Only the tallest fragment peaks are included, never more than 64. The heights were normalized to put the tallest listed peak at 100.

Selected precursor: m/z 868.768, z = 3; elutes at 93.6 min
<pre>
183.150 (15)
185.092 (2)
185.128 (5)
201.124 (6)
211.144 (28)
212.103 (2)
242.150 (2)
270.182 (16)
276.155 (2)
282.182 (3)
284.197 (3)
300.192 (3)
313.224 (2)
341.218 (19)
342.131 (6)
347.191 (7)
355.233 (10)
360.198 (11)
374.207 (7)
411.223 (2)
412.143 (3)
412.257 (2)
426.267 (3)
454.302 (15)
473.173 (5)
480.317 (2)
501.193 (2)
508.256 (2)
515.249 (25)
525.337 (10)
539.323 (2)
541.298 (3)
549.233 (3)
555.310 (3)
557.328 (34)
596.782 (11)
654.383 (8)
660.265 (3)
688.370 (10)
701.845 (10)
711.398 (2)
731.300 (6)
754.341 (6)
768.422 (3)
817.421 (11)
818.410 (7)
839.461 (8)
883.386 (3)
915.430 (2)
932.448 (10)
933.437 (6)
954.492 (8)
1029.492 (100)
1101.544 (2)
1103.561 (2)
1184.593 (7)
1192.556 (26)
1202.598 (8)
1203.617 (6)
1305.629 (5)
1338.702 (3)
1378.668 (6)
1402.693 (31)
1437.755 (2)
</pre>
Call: AVVALAEGGADFTPLYPDEMPLAEK
Confidence: very high, 99%
Modifications: none | Explained intensity: 83% | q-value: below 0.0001 | Source protein: Formate--tetrahydrofolate ligase (fhs1, A1B1M8) | Observed mass: 2603.282 Da | Stretches of unproven order: A1-V3, P21-L22, E24-K25
Fragment annotation:
<pre>
183.150 (15) (PL-CO internal)
185.092 (2) (?)
185.128 (5) (AL internal)
201.124 (6) (?)
211.144 (28) (PL internal)
212.103 (2) (?)
242.150 (2) (?)
270.182 (16) (b3)
276.155 (2) (y2)
282.182 (3) (PLA internal)
284.197 (3) (VAL internal)
300.192 (3) (?)
313.224 (2) (a4)
341.218 (19) (b4)
342.131 (6) (PDE internal)
347.191 (7) (y3)
355.233 (10) (VALA internal)
360.198 (11) (?)
374.207 (7) (PLY internal)
411.223 (2) (PLAE internal)
412.143 (3) (?)
412.257 (2) (?)
426.267 (3) (?)
454.302 (15) (b5)
473.173 (5) (PDEM internal)
480.317 (2) (?)
501.193 (2) (?)
508.256 (2) (?)
515.249 (25) (y9^2+)
525.337 (10) (b6)
539.323 (2) (y5-H2O)
541.298 (3) (?)
549.233 (3) (?)
555.310 (3) (?)
557.328 (34) (y5)
596.782 (11) (y10^2+)
654.383 (8) (b7)
660.265 (3) (?)
688.370 (10) (y6)
701.845 (10) (y12^2+)
711.398 (2) (b8)
731.300 (6) (?)
754.341 (6) (?)
768.422 (3) (b9)
817.421 (11) (y7)
818.410 (7) (?)
839.461 (8) (b10)
883.386 (3) (?)
915.430 (2) (?)
932.448 (10) (y8)
933.437 (6) (?)
954.492 (8) (b11)
1029.492 (100) (y9)
1101.544 (2) (b12)
1103.561 (2) (?)
1184.593 (7) (b13-H2O)
1192.556 (26) (y10)
1202.598 (8) (b13)
1203.617 (6) (?)
1305.629 (5) (y11)
1338.702 (3) (?)
1378.668 (6) (?)
1402.693 (31) (y12)
1437.755 (2) (?)
</pre>

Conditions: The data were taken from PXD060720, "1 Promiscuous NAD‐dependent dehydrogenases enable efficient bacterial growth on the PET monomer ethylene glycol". The origin of the sample is Paracoccus denitrificans SD1. The sample: material: cells. The peptides come from proteins digested with trypsin. Tandem mass spectra were obtained on Orbitrap Exploris 480 by means of HCD fragmentation.